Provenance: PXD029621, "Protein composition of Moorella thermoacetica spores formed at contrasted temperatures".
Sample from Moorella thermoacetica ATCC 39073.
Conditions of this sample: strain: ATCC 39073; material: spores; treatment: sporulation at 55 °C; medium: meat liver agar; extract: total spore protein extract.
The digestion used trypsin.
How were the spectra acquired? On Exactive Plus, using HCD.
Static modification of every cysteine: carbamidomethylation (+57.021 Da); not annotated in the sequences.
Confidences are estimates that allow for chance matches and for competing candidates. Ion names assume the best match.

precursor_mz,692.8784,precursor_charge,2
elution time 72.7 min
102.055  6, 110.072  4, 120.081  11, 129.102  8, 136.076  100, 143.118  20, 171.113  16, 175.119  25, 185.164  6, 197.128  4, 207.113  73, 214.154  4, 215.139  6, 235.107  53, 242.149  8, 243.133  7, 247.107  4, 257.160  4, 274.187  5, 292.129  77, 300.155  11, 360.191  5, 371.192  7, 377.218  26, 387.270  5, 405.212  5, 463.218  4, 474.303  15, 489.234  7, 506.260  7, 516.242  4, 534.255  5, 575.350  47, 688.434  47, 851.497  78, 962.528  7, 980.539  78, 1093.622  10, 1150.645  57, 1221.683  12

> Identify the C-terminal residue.
Arginine [R].

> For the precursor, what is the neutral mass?
By the relation M = (m/z − 1.00728) × 2, M is 1383.742 Da.

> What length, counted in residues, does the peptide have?
12 amino acid residues.

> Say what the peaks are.
175.119 (y1), 274.187 (y2), 387.270 (y3), 474.303 (y4), 575.350 (y5), 688.434 (y6), 851.497 (y7), 980.539 (y8), 1093.622 (y9), 1150.645 (y10), 1221.683 (y11), 235.107 (b2), 292.129 (b3), 405.212 (b4), 534.255 (b5), 257.160 (y2-NH3), 962.528 (y8-H2O), 516.242 (b5-H2O), 207.113 (a2), 377.218 (a4), 506.260 (a5), 143.118 (int. GL-CO), 171.113 (int. GL), 197.128 (int. IT-H2O), 215.139 (int. IT), 242.149 (int. AGL), 243.133 (int. LE), 300.155 (int. GLE), 371.192 (int. AGLE), 463.218 (int. GLEY), 102.055 (imm E), 136.076 (imm Y)

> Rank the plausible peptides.
YAGLEYITSLVR
How sure: confident, 99%

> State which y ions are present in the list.
y1, y2, y3, y4, y5, y6, y7, y8, y9, y10 and y11.

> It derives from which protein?
Fructose-bisphosphate aldolase (Moth_2404, Q2RFV3), residues 56 to 67 (other genes whose proteins hold it: 1).

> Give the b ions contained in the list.
b2, b3, b4 and b5.

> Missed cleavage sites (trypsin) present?
No missed cleavages.